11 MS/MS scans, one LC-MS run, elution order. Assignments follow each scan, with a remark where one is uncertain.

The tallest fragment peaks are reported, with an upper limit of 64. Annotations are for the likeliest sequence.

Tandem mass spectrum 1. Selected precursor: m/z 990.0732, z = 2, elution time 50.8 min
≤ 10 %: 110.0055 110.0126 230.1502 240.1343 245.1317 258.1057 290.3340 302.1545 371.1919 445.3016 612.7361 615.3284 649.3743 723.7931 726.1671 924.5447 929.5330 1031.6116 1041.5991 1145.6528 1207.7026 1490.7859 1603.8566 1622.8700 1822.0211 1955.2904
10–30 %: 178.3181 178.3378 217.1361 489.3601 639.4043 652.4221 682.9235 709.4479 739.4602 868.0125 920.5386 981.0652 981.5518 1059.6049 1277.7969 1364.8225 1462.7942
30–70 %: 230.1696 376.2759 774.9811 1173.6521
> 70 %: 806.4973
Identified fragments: 376.2759: y1; 489.3601: y2; 652.4221: y3; 709.4479: y4; 806.4973: y5; 920.5386: y6; 1277.7969: y7; 639.4043: y7²⁺; 1364.8225: y8; 682.9235: y8²⁺; 739.4602: y9²⁺; 774.9811: y10²⁺; 868.0125: y12²⁺; 924.5447: y13²⁺; 245.1317: b2; 302.1545: b3; 1059.6049: b8; 1173.6521: b9; 1490.7859: b12; 1603.8566: b13; 1041.5991: b8-H2O; 217.1361: a2; 1031.6116: a8; 1145.6528: a9; 1462.7942: a12; 981.0652: prec-H2O²⁺; 981.5518: prec-NH3²⁺; 371.1919: int. LGEA; 230.1696: tag ion
Ranked matches:
- MLGEALSK(tmt)NPGYIK(tmt) - confident

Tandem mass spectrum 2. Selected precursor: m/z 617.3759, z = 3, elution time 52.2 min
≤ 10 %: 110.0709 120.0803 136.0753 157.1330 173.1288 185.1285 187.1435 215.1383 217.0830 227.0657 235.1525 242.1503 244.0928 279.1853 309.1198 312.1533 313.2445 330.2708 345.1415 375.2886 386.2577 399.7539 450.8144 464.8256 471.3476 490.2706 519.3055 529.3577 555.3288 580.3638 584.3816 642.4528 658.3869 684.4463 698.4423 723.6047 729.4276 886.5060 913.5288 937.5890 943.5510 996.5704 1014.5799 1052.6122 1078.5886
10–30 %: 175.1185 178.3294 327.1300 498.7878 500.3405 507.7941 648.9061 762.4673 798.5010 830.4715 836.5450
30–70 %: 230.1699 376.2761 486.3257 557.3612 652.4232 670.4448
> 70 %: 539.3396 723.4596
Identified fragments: 376.2761: y1; 539.3396: y2; 652.4232: y3; 723.4596: y4; 836.5450: y5; 937.5890: y6; 1052.6122: y7; 486.3257: b2; 557.3612: b3; 279.1853: b3²⁺; 670.4448: b4; 798.5010: b5; 399.7539: b5²⁺; 913.5288: b6; 1014.5799: b7; 507.7941: b7²⁺; 235.1525: b2-NH3²⁺; 996.5704: b7-H2O; 498.7878: b7-H2O²⁺; 555.3288: b8-H2O²⁺; 330.2708: a1; 642.4528: a4; 157.1330: int. AL-CO; 185.1285: int. AL; 187.1435: int. TL-CO; 215.1383: int. TL; 217.0830: int. DT; 242.1503: int. LQ; 244.0928: int. QD; 327.1300: int. QDT-H2O; 345.1415: int. QDT; 136.0753: Y immonium; 230.1699: tag ion
Ranked matches:
- K(tmt)QALQDTLALYK(tmt) - confident

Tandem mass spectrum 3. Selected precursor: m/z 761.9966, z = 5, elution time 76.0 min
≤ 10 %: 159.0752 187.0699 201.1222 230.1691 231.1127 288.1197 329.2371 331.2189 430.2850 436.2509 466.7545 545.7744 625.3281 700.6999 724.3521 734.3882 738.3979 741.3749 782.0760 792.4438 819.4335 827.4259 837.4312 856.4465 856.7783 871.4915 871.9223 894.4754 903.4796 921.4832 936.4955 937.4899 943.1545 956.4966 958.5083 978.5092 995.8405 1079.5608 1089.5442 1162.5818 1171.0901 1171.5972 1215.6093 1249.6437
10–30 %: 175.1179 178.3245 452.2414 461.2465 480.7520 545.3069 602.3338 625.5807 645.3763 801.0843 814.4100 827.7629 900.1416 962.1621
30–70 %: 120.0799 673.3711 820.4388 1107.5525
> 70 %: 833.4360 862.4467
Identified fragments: 175.1179: y1; 331.2189: y2; 741.3749: y6; 734.3882: y13²⁺; 814.4100: y14²⁺; 871.9223: y15²⁺; 700.6999: y16³⁺; 738.3979: y17³⁺; 782.0760: y18³⁺; 801.0843: y19³⁺; 1249.6437: y20²⁺; 833.4360: y20³⁺; 862.4467: y21³⁺; 900.1416: y22³⁺; 943.1545: y23³⁺; 962.1621: y24³⁺; 995.8405: y25³⁺; 329.2371: b1; 430.2850: b2; 545.3069: b3; 602.3338: b4; 673.3711: b5; 820.4388: b6; 921.4832: b7; 978.5092: b8; 1107.5525: b9; 724.3521: y6-NH3; 837.4312: y7-NH3; 936.4955: y8-NH3; 903.4796: b7-H2O; 1089.5442: b9-H2O; 645.3763: a5; 792.4438: a6; 1079.5608: a9; 159.0752: int. TG; 187.0699: int. GE; 201.1222: int. IS; 288.1197: int. TGE; 871.4915: int. PGMIK(tmt)D; 120.0799: F immonium; 230.1691: tag ion
Ranked matches:
- (tmt)-VTN(deam)GAFTGEISPGMIK(tmt)DC(cam)GATWVVLGHSERR as its M+1 isotope - probable

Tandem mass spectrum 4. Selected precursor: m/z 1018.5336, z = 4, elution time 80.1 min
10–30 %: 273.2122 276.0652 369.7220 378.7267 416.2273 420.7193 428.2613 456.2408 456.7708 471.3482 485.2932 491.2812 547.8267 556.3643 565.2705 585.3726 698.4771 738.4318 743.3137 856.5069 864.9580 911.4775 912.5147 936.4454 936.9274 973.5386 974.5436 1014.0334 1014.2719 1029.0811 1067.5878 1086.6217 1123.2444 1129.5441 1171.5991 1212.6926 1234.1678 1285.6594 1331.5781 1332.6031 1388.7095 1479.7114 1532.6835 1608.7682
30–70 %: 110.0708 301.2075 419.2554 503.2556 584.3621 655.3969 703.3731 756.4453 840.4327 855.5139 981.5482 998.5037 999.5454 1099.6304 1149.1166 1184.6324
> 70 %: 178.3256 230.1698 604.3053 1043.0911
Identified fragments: 416.2273: y4; 503.2556: y5; 604.3053: y6; 703.3731: y7; 840.4327: y8; 420.7193: y8²⁺; 911.4775: y9; 456.2408: y9²⁺; 998.5037: y10; 1129.5441: y11; 565.2705: y11²⁺; 1532.6835: y15; 1171.5991: y20²⁺; 301.2075: b1; 485.2932: b3; 584.3621: b4; 655.3969: b5; 756.4453: b6; 855.5139: b7; 1043.0911: b16²⁺; 1099.6304: b17²⁺; 1212.6926: b19²⁺; 738.4318: b6-H2O; 981.5482: b9-H2O; 273.2122: a1; 556.3643: a4; 276.0652: int. C(cam)D; 471.3482: int. LK(tmt); 698.4771: int. LNLK(tmt); 110.0708: H immonium; 230.1698: tag ion
Ranked matches:
- (tmt)-APSVATVGSIC(cam)DLNLK(tmt)IPEINSSDMSAHVTSPSGR as its M+2 isotope - confident

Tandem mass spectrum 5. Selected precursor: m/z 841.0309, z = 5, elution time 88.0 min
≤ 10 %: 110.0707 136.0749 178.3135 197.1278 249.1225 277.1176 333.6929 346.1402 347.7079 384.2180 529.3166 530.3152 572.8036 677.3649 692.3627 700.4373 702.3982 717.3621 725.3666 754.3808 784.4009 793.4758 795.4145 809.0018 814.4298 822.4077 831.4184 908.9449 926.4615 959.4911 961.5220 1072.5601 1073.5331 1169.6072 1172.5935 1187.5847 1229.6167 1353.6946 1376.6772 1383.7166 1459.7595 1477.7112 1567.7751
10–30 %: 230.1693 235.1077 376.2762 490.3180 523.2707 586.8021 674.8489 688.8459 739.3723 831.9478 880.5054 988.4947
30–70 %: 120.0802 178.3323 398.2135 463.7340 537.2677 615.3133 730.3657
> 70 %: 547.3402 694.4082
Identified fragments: 376.2762: y1; 490.3180: y2; 547.3402: y3; 694.4082: y4; 347.7079: y4²⁺; 793.4758: y5; 880.5054: y6; 1072.5601: y18²⁺; 529.3166: b3; 333.6929: b4²⁺; 795.4145: b5; 398.2135: b5²⁺; 926.4615: b6; 463.7340: b6²⁺; 1073.5331: b7; 537.2677: b7²⁺; 1172.5935: b8; 586.8021: b8²⁺; 1229.6167: b9; 615.3133: b9²⁺; 1376.6772: b10; 688.8459: b10²⁺; 739.3723: b11²⁺; 831.4184: b13²⁺; 530.3152: y3-NH3; 1353.6946: y10-NH3; 730.3657: b11-H2O²⁺; 822.4077: b13-H2O²⁺; 197.1278: int. PV; 249.1225: int. FT; 277.1176: int. FE; 110.0707: H immonium; 120.0802: F immonium; 230.1693: tag ion
Ranked matches:
- (tmt)-TPTHEMFVGFTPSPVAQPHPSAGLNVDFESVFGNK(tmt) as its M+1 isotope - confident

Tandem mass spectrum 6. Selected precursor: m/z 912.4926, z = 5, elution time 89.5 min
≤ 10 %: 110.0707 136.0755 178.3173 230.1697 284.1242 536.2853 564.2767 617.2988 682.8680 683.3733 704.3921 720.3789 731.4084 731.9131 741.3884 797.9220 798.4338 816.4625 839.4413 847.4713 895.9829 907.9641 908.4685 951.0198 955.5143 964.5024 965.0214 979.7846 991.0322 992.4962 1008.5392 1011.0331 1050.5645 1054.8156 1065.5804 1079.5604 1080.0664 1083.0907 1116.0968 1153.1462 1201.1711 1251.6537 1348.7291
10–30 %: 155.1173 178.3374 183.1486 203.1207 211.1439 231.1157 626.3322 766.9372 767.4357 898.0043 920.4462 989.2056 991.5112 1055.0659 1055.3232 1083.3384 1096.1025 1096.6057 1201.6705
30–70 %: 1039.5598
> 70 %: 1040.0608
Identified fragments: 920.4462: y7; 1348.7291: y9; 731.4084: y10²⁺; 766.9372: y11²⁺; 816.4625: y12²⁺; 898.0043: y13²⁺; 955.5143: y14²⁺; 991.0322: y15²⁺; 1039.5598: y16²⁺; 1096.1025: y17²⁺; 1201.1711: y19²⁺; 231.1157: b2; 741.3884: b11²⁺; 797.9220: b12²⁺; 1011.0331: b16²⁺; 1079.5604: b17²⁺; 203.1207: a2; 284.1242: int. PAD; 564.2767: int. PTLDH; 110.0707: H immonium; 136.0755: Y immonium; 230.1697: tag ion; 731.9131: y10²⁺ M+1; 767.4357: y11²⁺ M+1; 1040.0608: y16²⁺ M+1; 1080.0664: b17²⁺ M+1; 1096.6057: y17²⁺ M+1; 1201.6705: y19²⁺ M+1
Ranked matches:
- VMIGENVDEK(tmt)HLPTLDHPIIPADYVAIK(tmt)APMFSWPR - probable

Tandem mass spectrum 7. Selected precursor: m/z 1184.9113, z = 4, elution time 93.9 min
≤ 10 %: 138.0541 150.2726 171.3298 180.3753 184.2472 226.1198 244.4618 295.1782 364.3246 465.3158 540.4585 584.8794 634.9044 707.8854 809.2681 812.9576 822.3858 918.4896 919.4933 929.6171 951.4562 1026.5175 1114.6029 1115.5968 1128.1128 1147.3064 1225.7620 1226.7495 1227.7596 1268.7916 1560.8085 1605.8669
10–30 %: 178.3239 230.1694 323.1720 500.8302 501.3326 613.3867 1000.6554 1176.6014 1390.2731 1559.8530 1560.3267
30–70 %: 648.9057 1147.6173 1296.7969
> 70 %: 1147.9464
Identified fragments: 951.4562: y8; 929.6171: b5; 465.3158: b5²⁺; 1000.6554: b6; 500.8302: b6²⁺; 584.8794: b8²⁺; 1225.7620: b9; 613.3867: b9²⁺; 1296.7969: b10; 648.9057: b10²⁺; 226.1198: int. PAG; 323.1720: int. PPQ; 230.1694: tag ion; 501.3326: b6²⁺ M+1
Ranked matches:
- (tmt)-VK(tmt)ATAAPAGAPPQPQDLEFTK(tmt)LPN(deam)GLVIASLENYSPVSR as its M+1 isotope - possible

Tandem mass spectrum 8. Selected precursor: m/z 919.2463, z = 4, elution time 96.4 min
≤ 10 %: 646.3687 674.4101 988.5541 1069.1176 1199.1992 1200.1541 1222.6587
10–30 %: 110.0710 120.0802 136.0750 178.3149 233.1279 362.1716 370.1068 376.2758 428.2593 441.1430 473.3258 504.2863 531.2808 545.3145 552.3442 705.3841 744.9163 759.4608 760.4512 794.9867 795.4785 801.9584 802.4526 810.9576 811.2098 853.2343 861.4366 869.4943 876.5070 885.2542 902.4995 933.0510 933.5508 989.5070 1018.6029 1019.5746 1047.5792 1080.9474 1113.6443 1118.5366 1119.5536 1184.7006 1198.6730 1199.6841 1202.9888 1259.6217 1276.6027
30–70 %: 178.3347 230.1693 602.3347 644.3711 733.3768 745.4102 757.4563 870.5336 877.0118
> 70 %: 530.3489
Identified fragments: 376.2758: y1; 473.3258: y2; 530.3489: y3; 552.3442: y6²⁺; 674.4101: y8²⁺; 759.4608: y10²⁺; 794.9867: y11²⁺; 876.5070: y12²⁺; 933.0510: y13²⁺; 1198.6730: y18²⁺; 545.3145: b3; 602.3347: b4; 733.3768: b5; 861.4366: b6; 1118.5366: b8; 1276.6027: b10; 705.3841: a5; 362.1716: int. TPY; 136.0750: Y immonium; 230.1693: tag ion; 877.0118: y12²⁺ M+1; 933.5508: y13²⁺ M+1
Ranked matches:
- (tmt)-TVDGMQQEGTPYTGILYAGIMLTK(tmt)N(deam)GPK(tmt) as its M+2 isotope - probable

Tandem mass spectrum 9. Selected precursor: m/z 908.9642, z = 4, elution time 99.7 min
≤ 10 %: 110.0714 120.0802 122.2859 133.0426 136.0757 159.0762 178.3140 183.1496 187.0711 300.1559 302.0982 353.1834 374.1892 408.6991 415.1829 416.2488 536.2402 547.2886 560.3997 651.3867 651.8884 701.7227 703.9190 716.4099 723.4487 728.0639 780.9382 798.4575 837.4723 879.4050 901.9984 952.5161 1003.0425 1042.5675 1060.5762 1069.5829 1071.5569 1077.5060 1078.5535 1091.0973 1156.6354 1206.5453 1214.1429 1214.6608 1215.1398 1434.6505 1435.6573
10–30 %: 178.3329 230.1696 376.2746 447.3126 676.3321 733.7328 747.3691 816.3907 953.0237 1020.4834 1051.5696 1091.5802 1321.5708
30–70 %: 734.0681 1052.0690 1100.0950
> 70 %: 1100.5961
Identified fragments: 376.2746: y1; 447.3126: y2; 560.3997: y3; 651.8884: y10²⁺; 716.4099: y11²⁺; 780.9382: y12²⁺; 837.4723: y13²⁺; 901.9984: y14²⁺; 952.5161: y15²⁺; 1003.0425: y16²⁺; 1051.5696: y17²⁺; 1100.0950: y18²⁺; 733.7328: y18³⁺; 1156.6354: y19²⁺; 1214.1429: y20²⁺; 416.2488: b1; 547.2886: b2; 676.3321: b3; 747.3691: b4; 1020.4834: b6; 1077.5060: b7; 1206.5453: b8; 1321.5708: b9; 1434.6505: b10; 1042.5675: y17-H2O²⁺; 1091.0973: y18-H2O²⁺; 1091.5802: y18-NH3²⁺; 159.0762: int. GE-CO; 187.0711: int. GE; 300.1559: int. LGE; 302.0982: int. GED; 415.1829: int. LGED; 133.0426: C(cam) immonium; 136.0757: Y immonium; 230.1696: tag ion; 734.0681: y18³⁺ M+1; 953.0237: y15²⁺ M+1; 1052.0690: y17²⁺ M+1; 1100.5961: y18²⁺ M+1; 1435.6573: b10 M+1
Ranked matches:
- (tmt)-WMEAC(cam)LGEDLPPTTELEEGLRN(-nh3)GVYLAK(tmt) - likely

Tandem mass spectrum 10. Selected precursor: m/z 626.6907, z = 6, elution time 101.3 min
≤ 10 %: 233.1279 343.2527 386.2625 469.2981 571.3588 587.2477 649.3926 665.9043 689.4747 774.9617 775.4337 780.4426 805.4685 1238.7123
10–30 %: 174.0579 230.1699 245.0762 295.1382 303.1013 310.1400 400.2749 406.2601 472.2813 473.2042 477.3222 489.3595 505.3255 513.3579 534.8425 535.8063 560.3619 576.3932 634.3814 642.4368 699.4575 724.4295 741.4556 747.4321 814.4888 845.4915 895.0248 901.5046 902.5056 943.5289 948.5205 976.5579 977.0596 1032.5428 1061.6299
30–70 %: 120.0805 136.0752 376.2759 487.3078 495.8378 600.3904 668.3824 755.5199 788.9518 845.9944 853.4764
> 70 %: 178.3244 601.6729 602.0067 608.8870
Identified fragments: 376.2759: y1; 477.3222: y2; 576.3932: y3; 495.8378: y5²⁺; 560.3619: y6²⁺; 608.8870: y7²⁺; 406.2601: y7³⁺; 665.9043: y8²⁺; 747.4321: y9²⁺; 853.4764: y11²⁺; 601.6729: y12³⁺; 343.2527: b1; 400.2749: b2; 487.3078: b3; 600.3904: b4; 699.4575: b5; 814.4888: b6; 943.5289: b7; 724.4295: b9²⁺; 788.9518: b10²⁺; 845.4915: b11²⁺; 895.0248: b12²⁺; 976.5579: b13²⁺; 469.2981: b3-H2O; 780.4426: b10-NH3²⁺; 245.0762: int. DE; 310.1400: int. PPD; 473.2042: int. YPPD; 587.2477: int. PPDYN; 120.0805: F immonium; 136.0752: Y immonium; 230.1699: tag ion; 602.0067: y12³⁺ M+1; 845.9944: b11²⁺ M+1; 977.0596: b13²⁺ M+1
Ranked matches:
- (tmt)-LGSLVDEFK(tmt)ELVYPPDYNPEGK(tmt)VTK(tmt) as its M+1 isotope - confident

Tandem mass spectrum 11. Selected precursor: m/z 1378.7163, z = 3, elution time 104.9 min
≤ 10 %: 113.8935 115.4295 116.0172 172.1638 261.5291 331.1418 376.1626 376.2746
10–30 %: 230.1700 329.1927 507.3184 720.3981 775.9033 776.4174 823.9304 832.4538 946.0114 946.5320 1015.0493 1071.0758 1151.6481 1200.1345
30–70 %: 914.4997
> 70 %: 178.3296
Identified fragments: 376.2746: y1; 507.3184: y2; 914.4997: y5; 775.9033: b10²⁺; 832.4538: b11²⁺; 946.0114: b13²⁺; 1071.0758: b15²⁺; 823.9304: b11-NH3²⁺; 230.1700: tag ion
Ranked matches:
- (tmt)-K(tmt)ASFEEASNQLINHIEQFLDTNETPYFMK(tmt) as its M+2 isotope - probable

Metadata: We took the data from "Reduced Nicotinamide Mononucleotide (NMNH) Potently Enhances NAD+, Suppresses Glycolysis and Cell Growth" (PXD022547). The sample comes from Homo sapiens. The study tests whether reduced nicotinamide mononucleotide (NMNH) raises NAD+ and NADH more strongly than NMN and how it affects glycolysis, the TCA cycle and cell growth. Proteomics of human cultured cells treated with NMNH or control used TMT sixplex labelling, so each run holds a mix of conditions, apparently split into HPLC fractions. Sample details: material: cultured cells. The protease here was trypsin. Acquired on Orbitrap Fusion Lumos with HCD.